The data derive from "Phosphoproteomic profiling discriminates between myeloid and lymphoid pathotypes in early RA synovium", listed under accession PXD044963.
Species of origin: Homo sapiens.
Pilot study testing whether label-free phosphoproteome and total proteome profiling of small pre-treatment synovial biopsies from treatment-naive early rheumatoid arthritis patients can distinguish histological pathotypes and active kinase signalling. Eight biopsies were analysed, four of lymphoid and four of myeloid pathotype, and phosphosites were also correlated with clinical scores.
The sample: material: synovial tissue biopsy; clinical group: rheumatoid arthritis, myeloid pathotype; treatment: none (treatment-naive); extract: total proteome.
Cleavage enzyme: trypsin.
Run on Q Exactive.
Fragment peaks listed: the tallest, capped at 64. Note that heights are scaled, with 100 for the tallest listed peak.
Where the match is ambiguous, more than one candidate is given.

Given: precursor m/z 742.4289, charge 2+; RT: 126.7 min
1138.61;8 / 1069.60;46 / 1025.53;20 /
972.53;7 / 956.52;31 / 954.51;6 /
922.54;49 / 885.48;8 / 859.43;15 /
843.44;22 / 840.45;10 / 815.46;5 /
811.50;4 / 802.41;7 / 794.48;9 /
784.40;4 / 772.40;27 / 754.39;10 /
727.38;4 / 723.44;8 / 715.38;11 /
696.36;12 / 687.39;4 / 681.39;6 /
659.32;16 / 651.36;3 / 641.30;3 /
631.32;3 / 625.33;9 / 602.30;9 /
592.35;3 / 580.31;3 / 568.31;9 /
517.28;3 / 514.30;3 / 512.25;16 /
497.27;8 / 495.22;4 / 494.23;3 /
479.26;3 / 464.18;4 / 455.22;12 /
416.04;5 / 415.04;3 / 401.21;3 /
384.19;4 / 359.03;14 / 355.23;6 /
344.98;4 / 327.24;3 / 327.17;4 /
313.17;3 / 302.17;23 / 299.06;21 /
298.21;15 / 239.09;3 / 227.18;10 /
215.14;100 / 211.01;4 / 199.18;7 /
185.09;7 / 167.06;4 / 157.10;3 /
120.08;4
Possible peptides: {"IIALGPTGAQFLSPV": 0.99}
Modified residues: none
Formula: C70H114N16O19
Monoisotopic mass: 1482.8446 Da
Share of listed intensity explained: 42%
Cleavages seen: 8 of 14
Species: Homo sapiens
Measured neutral mass: 1482.843 Da
Residues whose order the peaks leave open: L4-G8, P14-V15
Fragment annotation: 120.08 is imm. F; 199.18 is a2; 215.14 is y2; 227.18 is b2; 298.21 is b3; 302.17 is y3; 327.17 is internal PTGA; 355.23 is internal IALG; 455.22 is internal PTGAQ; 723.44 is b8; 794.48 is b9; 922.54 is b10; 1069.60 is b11